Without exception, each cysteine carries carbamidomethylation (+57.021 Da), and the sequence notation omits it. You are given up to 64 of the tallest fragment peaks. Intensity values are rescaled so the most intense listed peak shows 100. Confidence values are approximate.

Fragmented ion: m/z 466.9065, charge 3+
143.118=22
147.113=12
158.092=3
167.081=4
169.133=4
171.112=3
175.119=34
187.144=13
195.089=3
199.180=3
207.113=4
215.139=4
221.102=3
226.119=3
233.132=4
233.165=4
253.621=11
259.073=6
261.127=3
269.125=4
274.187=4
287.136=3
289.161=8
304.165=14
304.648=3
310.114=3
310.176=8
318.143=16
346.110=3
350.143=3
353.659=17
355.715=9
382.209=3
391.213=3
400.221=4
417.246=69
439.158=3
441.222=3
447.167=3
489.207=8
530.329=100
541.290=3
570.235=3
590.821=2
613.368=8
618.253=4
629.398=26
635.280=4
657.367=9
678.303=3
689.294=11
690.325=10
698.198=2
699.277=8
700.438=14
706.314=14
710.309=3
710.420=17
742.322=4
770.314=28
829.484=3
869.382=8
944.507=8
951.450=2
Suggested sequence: M[Oxidation]LGHDEAVLLER (0.99)
PTMs: oxidation on M1
Molecular formula: C59H99N17O20S
Protein: Protein containing CheY-like receiver (B9G79_06920, A0A1Z3N764)
Location: 117-128
Measured neutral mass: 1397.698 Da
Explained peaks: {"int(LG-CO)": 143.118, "y1-NH3": 158.092, "int(LG)": 171.112, "y1": 175.119, "int(GH)": 195.089, "a2": 233.132, "b2": 261.127, "y2-NH3": 287.136, "y2": 304.165, "int(GHD)": 310.114, "b6^2+": 350.143, "y3-NH3": 400.221, "y3": 417.246, "int(GHDE)": 439.158, "y4": 530.329, "y9^2+": 541.290, "b5": 570.235, "y5": 629.398, "b6-CH4SO": 635.280, "b6": 699.277, "y6": 700.438, "b7-CH4SO": 706.314, "a7": 742.322, "b7": 770.314, "y7": 829.484, "b8": 869.382, "y8": 944.507}

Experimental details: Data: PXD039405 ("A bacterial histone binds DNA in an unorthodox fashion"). Recorded for this sample: organism: Bdellovibrio bacteriovorus; material: cells; extract: whole cell extract; method: Q Exactive, HCD, 120 min gradient. Protease used: trypsin. Tandem mass spectra were obtained by HCD.